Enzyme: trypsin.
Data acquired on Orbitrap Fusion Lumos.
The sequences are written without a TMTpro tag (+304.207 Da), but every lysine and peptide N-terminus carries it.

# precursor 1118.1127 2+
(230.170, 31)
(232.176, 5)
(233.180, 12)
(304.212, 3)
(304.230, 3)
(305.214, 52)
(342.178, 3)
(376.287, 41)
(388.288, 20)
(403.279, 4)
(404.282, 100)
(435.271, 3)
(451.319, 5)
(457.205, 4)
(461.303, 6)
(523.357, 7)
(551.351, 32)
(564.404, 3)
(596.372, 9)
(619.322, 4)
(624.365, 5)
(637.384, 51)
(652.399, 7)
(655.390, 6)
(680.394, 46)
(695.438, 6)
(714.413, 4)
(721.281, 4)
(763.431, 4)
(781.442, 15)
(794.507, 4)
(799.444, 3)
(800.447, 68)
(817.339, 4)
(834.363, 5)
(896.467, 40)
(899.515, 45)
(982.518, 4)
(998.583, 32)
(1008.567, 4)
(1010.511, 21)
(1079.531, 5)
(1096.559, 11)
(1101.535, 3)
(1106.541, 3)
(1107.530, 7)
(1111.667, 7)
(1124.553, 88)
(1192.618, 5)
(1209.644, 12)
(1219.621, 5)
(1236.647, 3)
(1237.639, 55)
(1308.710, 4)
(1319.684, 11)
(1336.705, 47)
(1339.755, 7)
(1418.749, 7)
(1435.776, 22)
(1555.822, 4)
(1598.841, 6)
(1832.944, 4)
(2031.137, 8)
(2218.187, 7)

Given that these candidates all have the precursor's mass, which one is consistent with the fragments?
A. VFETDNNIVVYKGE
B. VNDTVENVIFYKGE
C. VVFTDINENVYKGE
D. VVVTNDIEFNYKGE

Final answer: A, VFETDNNIVVYKGE. A count of matched b and y ions gives 19 for A, 6 for B, 8 for C and 6 for D.

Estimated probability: 0.99
Peak labels: 637.38 = y3 +KGE | 800.45 = y4 +Y | 899.52 = y5 +V | 998.58 = y6 +V | 1111.67 = y7 +I | 1339.76 = y9 +NN | 1555.82 = y11 +TD | 404.28 = b1 +V | 551.35 = b2 +F | 680.39 = b3 +E | 781.44 = b4 +T | 896.47 = b5 +D | 1010.51 = b6 +N | 1124.55 = b7 +N | 1237.64 = b8 +I | 1336.71 = b9 +V | 1435.78 = b10 +V | 1598.84 = b11 +Y | 2031.14 = b12 +K | 763.43 = b4-H2O | 1106.54 = b7-H2O | 1107.53 = b7-NH3 | 1219.62 = b8-H2O | 1319.68 = b9-NH3 | 1418.75 = b10-NH3 | 376.29 = a1 | 523.36 = a2 | 652.40 = a3 | 982.52 = a6 | 1096.56 = a7 | 1209.64 = a8 | 1308.71 = a9 | 342.18 = int. NNI | 457.21 = int. DNNI | 596.37 = int. YK | 695.44 = int. VYK | 794.51 = int. VVYK | 305.21 = cleaved tag